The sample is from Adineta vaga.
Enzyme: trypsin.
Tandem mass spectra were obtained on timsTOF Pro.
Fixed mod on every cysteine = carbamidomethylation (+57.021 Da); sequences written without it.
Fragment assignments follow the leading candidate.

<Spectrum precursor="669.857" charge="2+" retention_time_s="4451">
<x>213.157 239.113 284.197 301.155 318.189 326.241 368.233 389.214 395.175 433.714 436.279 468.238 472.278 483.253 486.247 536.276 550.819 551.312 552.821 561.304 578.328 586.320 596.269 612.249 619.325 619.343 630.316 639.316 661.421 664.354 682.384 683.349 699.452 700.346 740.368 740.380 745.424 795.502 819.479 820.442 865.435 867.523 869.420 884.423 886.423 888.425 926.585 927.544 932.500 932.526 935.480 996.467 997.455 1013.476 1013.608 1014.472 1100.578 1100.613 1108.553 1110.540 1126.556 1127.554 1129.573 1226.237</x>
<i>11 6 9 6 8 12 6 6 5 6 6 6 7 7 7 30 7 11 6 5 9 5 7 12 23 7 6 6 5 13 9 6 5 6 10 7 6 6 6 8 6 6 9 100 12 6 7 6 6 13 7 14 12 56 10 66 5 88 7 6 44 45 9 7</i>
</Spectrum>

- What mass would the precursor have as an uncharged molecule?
  The value is 1337.699 Da, the product of (m/z − 1.00728) and 2.

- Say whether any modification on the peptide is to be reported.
  No, there is none to report.

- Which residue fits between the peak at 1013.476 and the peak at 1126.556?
  The residue mass of leucine or isoleucine (L/I) is 113.084, which matches the gap of 113.080.

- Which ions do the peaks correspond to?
  389.21 y(3)+, 536.28 y(4)+, 683.35 y(5)+, 740.37 y(6)+, 884.42 y(8)+, 1013.48 y(9)+, 1126.56 y(10)+, 213.16 b(2)+, 326.24 b(3)+, 433.71 y(8)-H2O++, 1108.55 y(10)-H2O+, 932.50 b(9)-H2O+, 1014.47 y(9)+ isotope, 1127.55 y(10)+ isotope

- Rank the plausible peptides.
  * LVLEGSGFFDVR	99%

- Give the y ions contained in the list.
  y3, y4, y5, y6, y8, y9 and y10.

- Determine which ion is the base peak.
  The peak at m/z 884.423 is the ion y(8)+, which here means the last 8 residues (GSGFFDVR), charge 1+.